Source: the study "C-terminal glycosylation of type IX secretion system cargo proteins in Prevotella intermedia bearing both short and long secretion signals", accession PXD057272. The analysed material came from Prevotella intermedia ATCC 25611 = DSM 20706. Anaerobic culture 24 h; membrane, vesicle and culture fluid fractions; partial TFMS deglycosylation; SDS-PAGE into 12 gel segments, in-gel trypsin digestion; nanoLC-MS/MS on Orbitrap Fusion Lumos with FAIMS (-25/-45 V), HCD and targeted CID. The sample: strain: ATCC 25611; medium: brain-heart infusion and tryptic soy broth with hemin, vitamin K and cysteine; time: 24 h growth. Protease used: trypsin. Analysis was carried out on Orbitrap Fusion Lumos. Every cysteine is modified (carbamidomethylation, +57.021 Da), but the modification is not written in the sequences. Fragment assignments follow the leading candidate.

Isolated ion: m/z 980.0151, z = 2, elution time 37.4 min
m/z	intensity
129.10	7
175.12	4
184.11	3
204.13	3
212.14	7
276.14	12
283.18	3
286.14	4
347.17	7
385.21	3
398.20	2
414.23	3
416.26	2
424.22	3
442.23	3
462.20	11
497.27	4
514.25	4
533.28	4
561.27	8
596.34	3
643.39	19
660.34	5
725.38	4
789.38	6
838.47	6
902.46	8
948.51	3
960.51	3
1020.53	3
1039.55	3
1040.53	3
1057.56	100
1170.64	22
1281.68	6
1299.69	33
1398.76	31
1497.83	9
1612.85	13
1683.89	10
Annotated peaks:
* 175.12 = y1
* 212.14 = b2-CH4SO
* 276.14 = b2
* 283.18 = b3-CH4SO
* 286.14 = internal ADV
* 347.17 = b3
* 385.21 = internal ADVV
* 398.20 = b4-CH4SO
* 414.23 = internal KADV
* 416.26 = y4
* 462.20 = b4
* 497.27 = b5-CH4SO
* 514.25 = internal PTTDV
* 533.28 = a5
* 561.27 = b5
* 596.34 = b6-CH4SO
* 643.39 = y6
* 660.34 = b6
* 725.38 = b7-CH4SO
* 789.38 = b7
* 838.47 = b8-CH4SO
* 902.46 = b8
* 960.51 = y9
* 1039.55 = y10-H2O
* 1040.53 = y10-NH3
* 1057.56 = y10
* 1170.64 = y11
* 1281.68 = y12-H2O
* 1299.69 = y12
* 1398.76 = y13
* 1497.83 = y14
* 1612.85 = y15
* 1683.89 = y16
What it could be:
1. M[Oxidation]KADVVEIPTTDVQLGAR (0.99)
Modifications: oxidation on M1
Elemental formula: C83H143N23O29S
Calculated mass: 1958.0143 Da
Error: +0.7 ppm
Matched intensity: 94%